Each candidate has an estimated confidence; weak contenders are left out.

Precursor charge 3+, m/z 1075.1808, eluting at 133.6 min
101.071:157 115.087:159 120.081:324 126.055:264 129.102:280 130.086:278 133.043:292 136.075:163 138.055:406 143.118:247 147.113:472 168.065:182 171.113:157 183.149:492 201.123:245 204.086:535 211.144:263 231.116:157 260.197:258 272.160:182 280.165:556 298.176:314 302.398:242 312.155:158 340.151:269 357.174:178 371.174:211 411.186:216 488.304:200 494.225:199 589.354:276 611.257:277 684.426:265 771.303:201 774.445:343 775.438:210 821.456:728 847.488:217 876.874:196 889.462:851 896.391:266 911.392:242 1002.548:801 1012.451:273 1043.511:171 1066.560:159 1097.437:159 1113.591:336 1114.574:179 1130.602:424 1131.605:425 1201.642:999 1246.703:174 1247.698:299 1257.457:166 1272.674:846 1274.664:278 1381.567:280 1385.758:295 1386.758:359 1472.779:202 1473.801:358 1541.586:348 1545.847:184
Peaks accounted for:
| m/z | ion |
|---|---|
| 101.071 | imm(Q) |
| 120.081 | imm(F) |
| 129.102 | y1-H2O |
| 130.086 | y1-NH3 |
| 133.043 | imm(C(cam)) |
| 143.118 | a2 |
| 147.113 | y1 |
| 171.113 | b2 |
| 183.149 | int. PL-CO |
| 201.123 | int. LS |
| 211.144 | int. PL |
| 260.197 | y2 |
| 272.160 | int. SLA |
| 280.165 | int. PLS-H2O |
| 298.176 | int. PLS |
| 357.174 | int. QLD |
| 371.174 | int. C[Carbamidomethyl]PL |
| 488.304 | y4 |
| 589.354 | y5 |
| 611.257 | int. PNFHD |
| 771.303 | b14^2 |
| 774.445 | y7 |
| 775.438 | y7 iso1 |
| 889.462 | y8 |
| 896.391 | b8 |
| 1002.548 | y9 |
| 1113.591 | y10-NH3 |
| 1130.602 | y10 |
| 1131.605 | y10 iso1 |
| 1201.642 | y11 |
| 1272.674 | y12 |
| 1381.567 | b13 |
| 1385.758 | y13 |
| 1386.758 | y13 iso1 |
| 1472.779 | y14 |
| 1473.801 | y14 iso1 |
| 1541.586 | b14 |
Proposed sequence: GLDPNFHDPDSGEC[Carbamidomethyl]PLSLAAQLDNATDLLK
Confidence: 99%
Formula: C138H215N37O50S; Precursor mass error: +2.1 ppm; Matched intensity: 67%; Neutral mass: 3222.521 Da; Order not shown by the fragments: G1-L2, D3-D8, P9-E13, P15-L16, N24-A25, D27-L28

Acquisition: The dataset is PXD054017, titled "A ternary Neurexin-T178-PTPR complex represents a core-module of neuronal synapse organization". Species in the dataset: Mus musculus and Rattus norvegicus. Experimental condition: material: brain membrane fraction; treatment: none (input membranes); method: Q Exactive HF-X, HCD top25. Digestion was done with trypsin. Fragmentation method: HCD.